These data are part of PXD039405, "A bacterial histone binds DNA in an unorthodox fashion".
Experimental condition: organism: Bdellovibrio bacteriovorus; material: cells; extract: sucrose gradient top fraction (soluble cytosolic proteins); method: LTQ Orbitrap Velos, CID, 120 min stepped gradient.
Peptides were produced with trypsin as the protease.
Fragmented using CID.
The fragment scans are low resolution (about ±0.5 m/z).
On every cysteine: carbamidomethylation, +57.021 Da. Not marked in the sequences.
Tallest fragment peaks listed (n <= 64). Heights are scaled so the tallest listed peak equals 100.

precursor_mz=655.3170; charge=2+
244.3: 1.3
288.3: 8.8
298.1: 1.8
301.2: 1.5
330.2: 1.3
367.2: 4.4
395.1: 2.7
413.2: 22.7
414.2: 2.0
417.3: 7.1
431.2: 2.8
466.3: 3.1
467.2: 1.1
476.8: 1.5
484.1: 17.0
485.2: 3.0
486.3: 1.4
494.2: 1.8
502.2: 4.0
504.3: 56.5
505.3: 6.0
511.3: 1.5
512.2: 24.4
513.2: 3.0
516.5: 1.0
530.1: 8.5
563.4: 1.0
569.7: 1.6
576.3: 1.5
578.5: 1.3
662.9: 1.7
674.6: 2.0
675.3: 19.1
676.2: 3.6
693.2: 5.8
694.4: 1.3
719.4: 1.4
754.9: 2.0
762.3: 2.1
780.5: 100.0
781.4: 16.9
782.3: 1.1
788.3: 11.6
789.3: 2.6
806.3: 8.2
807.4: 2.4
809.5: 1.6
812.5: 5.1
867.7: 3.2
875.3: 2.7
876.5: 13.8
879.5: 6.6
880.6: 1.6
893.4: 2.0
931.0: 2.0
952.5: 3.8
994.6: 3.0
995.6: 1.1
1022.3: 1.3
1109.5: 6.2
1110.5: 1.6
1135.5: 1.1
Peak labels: 288.3 [y2], 413.2 [b4-H2O], 414.2 [b4-H2O isotope], 417.3 [y3], 431.2 [b4], 502.2 [a5], 504.3 [y4], 505.3 [y4 isotope], 512.2 [b5-H2O], 530.1 [b5], 675.3 [b6-H2O], 693.2 [b6], 694.4 [b6 isotope], 762.3 [y6-H2O], 780.5 [y6], 781.4 [y6 isotope], 788.3 [b7-H2O], 806.3 [b7], 807.4 [b7 isotope], 875.3 [b8-H2O], 879.5 [y7], 880.6 [y7 isotope], 893.4 [b8], 994.6 [y8], 995.6 [y8 isotope], 1109.5 [y9], 1110.5 [y9 isotope], 1135.5 [b10]
Possible identities: {"EADDVYISELR": "firm, 99%"}
Molecular formula: C56H88N14O22
Theoretical neutral mass: 1308.6198 Da
Error: -0.2 ppm
Bond coverage: 9 of 10
Source protein: GMP synthase [glutamine-hydrolyzing] (guaA, Q6MLD2)
Residues: 407-417
Taxon: Bdellovibrio bacteriovorus
Measured neutral mass: 1308.619 Da
Order not shown by the fragments: E1-A2